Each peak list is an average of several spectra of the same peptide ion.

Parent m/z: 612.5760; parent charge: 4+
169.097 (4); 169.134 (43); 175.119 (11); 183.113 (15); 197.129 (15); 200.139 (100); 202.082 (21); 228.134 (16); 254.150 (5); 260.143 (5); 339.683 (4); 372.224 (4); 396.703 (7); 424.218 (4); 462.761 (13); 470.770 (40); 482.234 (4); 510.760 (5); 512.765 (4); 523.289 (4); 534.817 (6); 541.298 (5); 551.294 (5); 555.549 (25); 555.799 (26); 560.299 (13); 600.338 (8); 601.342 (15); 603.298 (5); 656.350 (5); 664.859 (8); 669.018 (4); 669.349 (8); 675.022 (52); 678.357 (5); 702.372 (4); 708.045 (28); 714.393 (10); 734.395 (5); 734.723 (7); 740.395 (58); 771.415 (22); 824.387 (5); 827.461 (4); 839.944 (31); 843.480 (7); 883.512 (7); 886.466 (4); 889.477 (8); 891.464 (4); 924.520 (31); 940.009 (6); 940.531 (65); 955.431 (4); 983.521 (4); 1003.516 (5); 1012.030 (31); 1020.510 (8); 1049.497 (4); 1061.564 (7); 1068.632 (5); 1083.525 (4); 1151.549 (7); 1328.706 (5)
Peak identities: 175.119 is y1; 601.342 is y6; 940.531 is y17²⁺; 656.350 is y18³⁺; 555.799 is y21⁴⁺; 228.134 is b2; 669.349 is b7; 734.723 is b21³⁺; 827.461 is y8-NH3; 924.520 is y9-NH3; 462.761 is y9-NH3²⁺; 1003.516 is y19-H2O²⁺; 551.294 is b6-NH3; 200.139 is a2; 254.150 is internal PVG; 541.298 is internal PVGSTV
Likeliest peptide: NIPVGSTVHNVEMKPGK(+58.01)GGQLAR
Match probability: 90%
Could also be: none found
Calculated mass: 2446.2751 Da
Share of listed intensity explained: 36%
Residues whose order the peaks leave open: N1-I2, P3-G5, V8-K17, G18-L21

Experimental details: Organism of origin: Escherichia coli. Fragmentation technique: HCD.